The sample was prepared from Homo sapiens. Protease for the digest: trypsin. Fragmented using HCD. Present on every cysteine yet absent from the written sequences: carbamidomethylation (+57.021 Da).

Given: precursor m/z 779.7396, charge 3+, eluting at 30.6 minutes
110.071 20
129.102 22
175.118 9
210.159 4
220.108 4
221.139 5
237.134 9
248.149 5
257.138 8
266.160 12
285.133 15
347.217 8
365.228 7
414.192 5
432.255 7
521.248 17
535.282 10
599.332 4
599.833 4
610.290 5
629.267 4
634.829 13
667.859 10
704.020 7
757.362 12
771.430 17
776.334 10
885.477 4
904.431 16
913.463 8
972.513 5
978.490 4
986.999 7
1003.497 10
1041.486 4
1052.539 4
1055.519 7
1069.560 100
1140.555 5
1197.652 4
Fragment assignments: y1 at 175.118; y3 at 432.255; y6 at 771.430; y7 at 885.477; y8 at 972.513; y9 at 1069.560; y9++ at 535.282; y10 at 1197.652; y10++ at 599.332; y11++ at 667.859; y15++ at 913.463; y16++ at 986.999; y17++ at 1055.519; y17+++ at 704.020; b3 at 365.228; b8 at 1003.497; b9 at 1140.555; b10++ at 634.829; y9-NH3 at 1052.539; y16-NH3++ at 978.490; b2-H2O at 210.159; b3-H2O at 347.217; internal-VH at 237.134; internal-HF-CO at 257.138; internal-HK at 266.160; internal-HF at 285.133; immonium H at 110.071; y10++ isotope at 599.833
Candidates:
1) KVHFFTQDHKPSNPLEKER (99%)
PTMs: none
Calculated monoisotopic mass: 2336.2026 Da
Share of listed intensity explained: 75%
Bond coverage: 11 of 18
Taxon: Homo sapiens
Neutral mass: 2336.197 Da
Order taken from the database: K1-V2, F5-D8, P14-E16, K17-E18